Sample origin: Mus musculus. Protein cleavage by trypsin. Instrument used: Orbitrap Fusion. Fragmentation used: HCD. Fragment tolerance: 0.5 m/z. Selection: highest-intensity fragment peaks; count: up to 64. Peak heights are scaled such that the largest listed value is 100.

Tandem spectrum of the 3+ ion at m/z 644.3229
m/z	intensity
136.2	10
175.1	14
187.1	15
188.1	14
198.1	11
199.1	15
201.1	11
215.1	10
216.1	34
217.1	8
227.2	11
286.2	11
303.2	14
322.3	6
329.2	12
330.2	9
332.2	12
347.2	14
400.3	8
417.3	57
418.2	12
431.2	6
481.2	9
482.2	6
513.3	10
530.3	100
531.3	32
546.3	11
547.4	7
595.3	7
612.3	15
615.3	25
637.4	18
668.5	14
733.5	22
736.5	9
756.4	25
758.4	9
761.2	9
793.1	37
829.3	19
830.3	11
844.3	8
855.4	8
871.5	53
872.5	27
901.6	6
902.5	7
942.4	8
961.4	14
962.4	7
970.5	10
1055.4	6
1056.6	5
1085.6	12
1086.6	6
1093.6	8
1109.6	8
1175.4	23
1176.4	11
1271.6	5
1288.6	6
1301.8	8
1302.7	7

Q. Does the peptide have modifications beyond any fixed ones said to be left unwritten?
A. No, none to report.

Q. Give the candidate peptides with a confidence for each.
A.
  NTMPSVSEDVDLLLNQR - 99%

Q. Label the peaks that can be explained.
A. 175.1 (y1), 198.1 (b2-H2O), 199.1 (b2-NH3), 216.1 (b2), 286.2 (y2-NH3), 303.2 (y2), 322.3 (y5++), 329.2 (b3-H2O), 347.2 (b3), 400.3 (y3-NH3), 417.3 (y3), 418.2 (y3 isotope), 481.2 (b9++), 513.3 (y4-NH3 or b5-H2O), 530.3 (y4), 531.3 (y4 isotope), 612.3 (b6-H2O), 756.4 (y6), 793.1 (y14++), 871.5 (y7), 872.5 (y7 isotope), 961.4 (b9), 962.4 (b9 isotope), 970.5 (y8), 1085.6 (y9), 1086.6 (y9 isotope), 1175.4 (b11), 1176.4 (b11 isotope), 1271.6 (b12-NH3), 1288.6 (b12), 1301.8 (y11), 1302.7 (y11 isotope)

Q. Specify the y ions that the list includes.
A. y1, y2, y3, y4, y5, y6, y7, y8, y9, y11 and y14.

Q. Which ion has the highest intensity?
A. The signal at m/z 530.3 is annotated y4: the last 4 residues (LNQR), charge 1+.

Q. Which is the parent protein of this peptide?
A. Myocyte-specific enhancer factor 2C (Mef2c, Q8CFN5), residues 265 to 281.

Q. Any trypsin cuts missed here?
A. Count: 0.